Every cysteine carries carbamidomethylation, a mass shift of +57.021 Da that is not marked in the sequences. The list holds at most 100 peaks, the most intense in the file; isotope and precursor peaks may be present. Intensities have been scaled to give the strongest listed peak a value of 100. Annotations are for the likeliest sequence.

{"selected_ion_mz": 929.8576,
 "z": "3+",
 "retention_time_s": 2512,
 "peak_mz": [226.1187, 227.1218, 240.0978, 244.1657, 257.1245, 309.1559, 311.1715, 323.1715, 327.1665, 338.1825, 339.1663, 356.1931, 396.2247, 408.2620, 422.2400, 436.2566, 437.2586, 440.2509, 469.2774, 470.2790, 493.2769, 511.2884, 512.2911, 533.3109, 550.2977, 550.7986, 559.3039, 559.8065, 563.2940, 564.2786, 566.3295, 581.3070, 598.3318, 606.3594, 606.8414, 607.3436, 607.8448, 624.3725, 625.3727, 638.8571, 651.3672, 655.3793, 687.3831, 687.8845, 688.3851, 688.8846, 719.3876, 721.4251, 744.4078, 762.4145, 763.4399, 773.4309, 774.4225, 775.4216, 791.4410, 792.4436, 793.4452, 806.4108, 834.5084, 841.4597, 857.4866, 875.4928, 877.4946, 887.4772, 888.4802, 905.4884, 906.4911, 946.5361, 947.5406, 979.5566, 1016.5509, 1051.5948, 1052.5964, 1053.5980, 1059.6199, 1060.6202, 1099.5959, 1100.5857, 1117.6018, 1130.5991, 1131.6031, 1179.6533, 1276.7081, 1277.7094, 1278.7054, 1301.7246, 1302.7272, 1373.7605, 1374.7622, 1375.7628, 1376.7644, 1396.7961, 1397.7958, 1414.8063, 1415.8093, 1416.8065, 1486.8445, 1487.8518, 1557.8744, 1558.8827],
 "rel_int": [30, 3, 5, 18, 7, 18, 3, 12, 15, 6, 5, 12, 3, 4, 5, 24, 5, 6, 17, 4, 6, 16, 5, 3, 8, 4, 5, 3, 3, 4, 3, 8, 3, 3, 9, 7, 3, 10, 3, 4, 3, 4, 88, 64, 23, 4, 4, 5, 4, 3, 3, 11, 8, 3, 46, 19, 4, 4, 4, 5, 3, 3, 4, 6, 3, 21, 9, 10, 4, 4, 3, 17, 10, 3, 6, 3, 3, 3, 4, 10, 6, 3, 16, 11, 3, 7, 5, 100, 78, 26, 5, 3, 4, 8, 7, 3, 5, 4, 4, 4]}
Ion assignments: 244.1657 [y2]; 469.2774 [y4]; 655.3793 [y6]; 841.4597 [y7]; 1051.5948 [y9]; 1179.6533 [y10]; 1276.7081 [y11]; 638.8571 [y11^2]; 1373.7605 [y12]; 687.3831 [y12^2]; 1486.8445 [y13]; 1557.8744 [y14]; 257.1245 [b2]; 356.1931 [b3]; 581.3070 [b5]; 791.4410 [b7]; 1016.5509 [b9]; 1117.6018 [b10]; 1301.7246 [b12]; 1414.8063 [b13]; 240.0978 [b2-NH3]; 338.1825 [b3-H2O]; 339.1663 [b3-NH3]; 563.2940 [b5-H2O]; 564.2786 [b5-NH3]; 773.4309 [b7-H2O]; 774.4225 [b7-NH3]; 1099.5959 [b10-H2O]; 1396.7961 [b13-H2O]; 226.1187 [internal-PQ]; 309.1559 [internal-PQT-H2O]; 323.1715 [internal-PQP]; 327.1665 [internal-PQT]; 422.2400 [internal-VPQP]; 436.2566 [internal-PQPI]; 440.2509 [internal-IPQT]; 511.2884 [internal-PQTLA]; 533.3109 [internal-PQPIP]; 624.3725 [internal-PQTLAL]; 719.3876 [internal-PPQPLW]; 227.1218 [internal-PQ isotope]; 437.2586 [internal-PQPI isotope]; 470.2790 [y4 isotope]; 512.2911 [internal-PQTLA isotope]; 625.3727 [internal-PQTLAL isotope]; 687.8845 [y12^2 isotope]; 688.3851 [y12^2 2nd isotope]; 688.8846 [y12^2 3rd isotope]; 775.4216 [b7-NH3 isotope]; 792.4436 [b7 isotope]; 793.4452 [b7 2nd isotope]; 1052.5964 [y9 isotope]; 1053.5980 [y9 2nd isotope]; 1277.7094 [y11 isotope]; 1278.7054 [y11 2nd isotope]; 1302.7272 [b12 isotope]; 1374.7622 [y12 isotope]; 1375.7628 [y12 2nd isotope]; 1376.7644 [y12 3rd isotope]; 1397.7958 [b13-H2O isotope]; 1415.8093 [b13 isotope]; 1416.8065 [b13 2nd isotope]; 1487.8518 [y13 isotope]; 1558.8827 [y14 isotope]
Assignment: QQVPQPIPQTLALPPQPLWSVPQPK [near certain, 99%]
Mods: none | Molecular formula: C131H207N33O34 | Calculated mass: 2786.5483 Da | Matched intensity: 82% | Protein: Beta-casein (CSN2, P05814) | Position in protein: 151-175 | Order not shown by the fragments: P4-Q5, P6-I7, P8-Q9, P17-L18, S20-V21, P22-Q23, P24-K25

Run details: Sample organism: Homo sapiens. Sample conditions: material: breast milk. These are HCD spectra.